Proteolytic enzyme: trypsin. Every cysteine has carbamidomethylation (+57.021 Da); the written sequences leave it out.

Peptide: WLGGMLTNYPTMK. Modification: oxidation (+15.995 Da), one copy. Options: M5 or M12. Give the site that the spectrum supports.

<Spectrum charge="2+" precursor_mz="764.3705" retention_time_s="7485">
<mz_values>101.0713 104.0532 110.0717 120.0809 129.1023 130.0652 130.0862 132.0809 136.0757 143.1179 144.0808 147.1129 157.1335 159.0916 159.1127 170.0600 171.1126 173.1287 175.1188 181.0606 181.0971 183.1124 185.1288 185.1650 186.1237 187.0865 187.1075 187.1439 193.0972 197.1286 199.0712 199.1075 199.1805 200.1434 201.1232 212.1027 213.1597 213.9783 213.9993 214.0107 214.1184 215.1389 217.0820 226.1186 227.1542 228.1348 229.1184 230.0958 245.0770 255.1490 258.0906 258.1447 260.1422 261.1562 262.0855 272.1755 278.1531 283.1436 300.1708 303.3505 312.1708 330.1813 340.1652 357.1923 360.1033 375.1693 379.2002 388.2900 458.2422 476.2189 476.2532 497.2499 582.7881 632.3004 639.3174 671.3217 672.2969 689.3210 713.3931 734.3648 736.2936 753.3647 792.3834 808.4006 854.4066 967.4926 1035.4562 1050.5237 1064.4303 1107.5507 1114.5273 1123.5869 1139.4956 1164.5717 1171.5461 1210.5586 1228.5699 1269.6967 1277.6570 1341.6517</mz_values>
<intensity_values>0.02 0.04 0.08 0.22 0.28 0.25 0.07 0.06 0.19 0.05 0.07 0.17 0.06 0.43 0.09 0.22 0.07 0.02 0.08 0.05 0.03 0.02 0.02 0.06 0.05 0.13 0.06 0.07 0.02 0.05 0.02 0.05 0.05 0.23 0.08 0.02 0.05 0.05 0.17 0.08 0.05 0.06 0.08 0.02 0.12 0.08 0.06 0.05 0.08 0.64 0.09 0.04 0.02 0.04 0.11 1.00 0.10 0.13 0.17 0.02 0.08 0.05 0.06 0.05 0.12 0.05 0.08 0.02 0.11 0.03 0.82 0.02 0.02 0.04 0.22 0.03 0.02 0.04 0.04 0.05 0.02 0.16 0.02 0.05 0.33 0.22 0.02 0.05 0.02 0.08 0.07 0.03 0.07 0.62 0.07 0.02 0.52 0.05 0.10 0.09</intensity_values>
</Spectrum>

site: M5 | peptide: WLGGM(ox)LTNYPTMK. Placement on M5 fits y4 at 476.2532, y5 at 639.3174 and y7 at 854.4066; placement on M12 does not.

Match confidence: 99%
What each peak is: 147.1129 y1 | 278.1531 y2 | 379.2002 y3 | 476.2532 y4 | 639.3174 y5 | 753.3647 y6 | 854.4066 y7 | 967.4926 y8 | 1114.5273 y9 | 1171.5461 y10 | 1228.5699 y11 | 1341.6517 y12 | 300.1708 b2 | 357.1923 b3 | 129.1023 y1-H2O | 130.0862 y1-NH3 | 260.1422 y2-H2O | 458.2422 y4-H2O | 1050.5237 y9-CH4SO | 1107.5507 y10-CH4SO | 1164.5717 y11-CH4SO | 1210.5586 y11-H2O | 1277.6570 y12-CH4SO | 497.2499 b5-CH4SO | 1035.4562 b9-NH3 | 272.1755 a2 | 143.1179 LG-CO internal | 171.1126 LG internal | 181.0971 PT-H2O internal | 187.1439 LT-CO internal | 197.1286 LT-H2O internal | 199.1075 PT internal | 215.1389 LT internal | 228.1348 LGG internal | 262.0855 GGM(ox) internal | 375.1693 NYP internal | 476.2189 M(ox)LTN internal | 104.0532 imm(M) | 136.0757 imm(Y) | 159.0916 imm(W)